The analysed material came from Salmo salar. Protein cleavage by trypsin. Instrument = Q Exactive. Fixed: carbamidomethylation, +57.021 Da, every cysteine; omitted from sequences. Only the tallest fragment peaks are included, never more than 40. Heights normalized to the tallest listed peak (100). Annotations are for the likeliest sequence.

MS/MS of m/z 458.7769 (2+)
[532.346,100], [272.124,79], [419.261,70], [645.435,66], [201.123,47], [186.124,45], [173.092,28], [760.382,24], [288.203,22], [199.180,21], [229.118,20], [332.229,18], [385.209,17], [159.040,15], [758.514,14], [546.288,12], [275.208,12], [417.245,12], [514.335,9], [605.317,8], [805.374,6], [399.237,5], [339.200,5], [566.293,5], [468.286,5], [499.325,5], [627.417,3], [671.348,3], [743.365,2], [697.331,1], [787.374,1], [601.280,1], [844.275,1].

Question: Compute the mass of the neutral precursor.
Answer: The calculation (m/z − 1.00728) × 2 returns 915.539 Da.

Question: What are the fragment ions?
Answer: y2 = 275.208 | y3 = 332.229 | y4 = 419.261 | y5 = 532.346 | y6 = 645.435 | y7 = 758.514 | b1 = 159.040 | b2 = 272.124 | b3 = 385.209 | y5-H2O = 514.335 | y6-H2O = 627.417 | internal-GK = 186.124 | internal-LS = 201.123

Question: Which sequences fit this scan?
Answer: (carb)-DLLLSGKK (confidence 90%)